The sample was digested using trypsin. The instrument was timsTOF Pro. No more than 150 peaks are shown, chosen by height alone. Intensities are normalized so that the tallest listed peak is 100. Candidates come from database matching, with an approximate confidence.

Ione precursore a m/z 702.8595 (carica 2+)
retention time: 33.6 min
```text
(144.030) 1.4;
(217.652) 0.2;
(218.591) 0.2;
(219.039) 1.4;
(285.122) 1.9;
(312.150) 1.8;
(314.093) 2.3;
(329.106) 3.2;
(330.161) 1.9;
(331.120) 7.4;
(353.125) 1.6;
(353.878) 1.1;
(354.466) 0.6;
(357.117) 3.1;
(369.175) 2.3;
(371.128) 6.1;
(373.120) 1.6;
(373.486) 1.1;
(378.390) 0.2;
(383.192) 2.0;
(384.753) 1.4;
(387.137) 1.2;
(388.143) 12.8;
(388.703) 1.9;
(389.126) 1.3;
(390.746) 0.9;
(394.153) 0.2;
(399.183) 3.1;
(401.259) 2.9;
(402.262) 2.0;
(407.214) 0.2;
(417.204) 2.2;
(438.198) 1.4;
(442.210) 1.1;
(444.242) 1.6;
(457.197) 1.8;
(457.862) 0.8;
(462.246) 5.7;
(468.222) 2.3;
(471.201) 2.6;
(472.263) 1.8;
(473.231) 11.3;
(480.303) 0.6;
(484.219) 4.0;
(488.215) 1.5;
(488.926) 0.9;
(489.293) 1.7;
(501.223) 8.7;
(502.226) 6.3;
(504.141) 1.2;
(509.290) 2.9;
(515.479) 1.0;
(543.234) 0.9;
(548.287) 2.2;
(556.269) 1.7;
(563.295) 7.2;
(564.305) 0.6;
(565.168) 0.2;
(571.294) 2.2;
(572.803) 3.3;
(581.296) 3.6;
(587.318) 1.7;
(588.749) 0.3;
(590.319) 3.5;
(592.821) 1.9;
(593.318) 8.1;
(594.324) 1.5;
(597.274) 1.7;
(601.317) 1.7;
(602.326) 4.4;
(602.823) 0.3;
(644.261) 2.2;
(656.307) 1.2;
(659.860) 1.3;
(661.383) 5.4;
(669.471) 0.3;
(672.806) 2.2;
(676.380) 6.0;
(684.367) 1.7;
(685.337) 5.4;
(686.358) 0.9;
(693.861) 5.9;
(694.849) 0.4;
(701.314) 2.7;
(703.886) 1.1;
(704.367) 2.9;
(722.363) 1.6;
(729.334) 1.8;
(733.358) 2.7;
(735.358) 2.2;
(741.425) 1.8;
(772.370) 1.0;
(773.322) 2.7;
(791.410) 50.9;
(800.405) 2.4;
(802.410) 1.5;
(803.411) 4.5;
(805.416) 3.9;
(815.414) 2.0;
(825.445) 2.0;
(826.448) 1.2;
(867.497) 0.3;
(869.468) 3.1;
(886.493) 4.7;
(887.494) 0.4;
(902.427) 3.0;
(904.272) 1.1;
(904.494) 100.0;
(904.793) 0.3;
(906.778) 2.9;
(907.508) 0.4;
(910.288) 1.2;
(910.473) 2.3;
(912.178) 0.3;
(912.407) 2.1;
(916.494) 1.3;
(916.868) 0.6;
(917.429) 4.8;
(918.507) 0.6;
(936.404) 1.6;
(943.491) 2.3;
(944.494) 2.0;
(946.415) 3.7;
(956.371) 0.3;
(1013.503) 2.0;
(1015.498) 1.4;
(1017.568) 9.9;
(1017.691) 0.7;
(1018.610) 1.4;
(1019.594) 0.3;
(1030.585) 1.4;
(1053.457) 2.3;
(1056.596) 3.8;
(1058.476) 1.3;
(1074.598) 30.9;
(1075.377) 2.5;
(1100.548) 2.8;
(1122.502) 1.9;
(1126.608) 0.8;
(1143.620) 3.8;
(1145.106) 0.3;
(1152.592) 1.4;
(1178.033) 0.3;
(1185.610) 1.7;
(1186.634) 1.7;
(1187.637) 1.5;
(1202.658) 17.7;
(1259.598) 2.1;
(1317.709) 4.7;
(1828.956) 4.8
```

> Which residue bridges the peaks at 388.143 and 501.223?
Peak-to-peak difference 113.080; matches leucine or isoleucine (L/I), residue mass 113.084.

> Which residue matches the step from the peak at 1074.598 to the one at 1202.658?
Observed difference: 128.060. Matching residue: glutamine (Q). Residue mass: 128.059.

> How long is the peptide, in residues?
Peptide length = 13 residues.

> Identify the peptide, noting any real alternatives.
SDQGIIDITDSLK
Confidence: 99%

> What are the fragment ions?
462.246 y4; 563.295 y5; 676.380 y6; 791.410 y7; 904.494 y8; 1017.568 y9; 509.290 y9^2+; 1074.598 y10; 1202.658 y11; 1317.709 y12; 331.120 b3; 388.143 b4; 501.223 b5; 729.334 b7; 943.491 b9; 1058.476 b10; 444.242 y4-H2O; 886.493 y8-H2O; 1056.596 y10-H2O; 1185.610 y11-NH3; 592.821 y11-H2O^2+; 593.318 y11-NH3^2+; 314.093 b3-NH3; 597.274 b6-NH3; 473.231 a5; 693.861 parent-H2O^2+; 312.150 int(DIT-H2O); 330.161 int(DIT); 887.494 y8-H2O iso1; 944.494 b9 iso1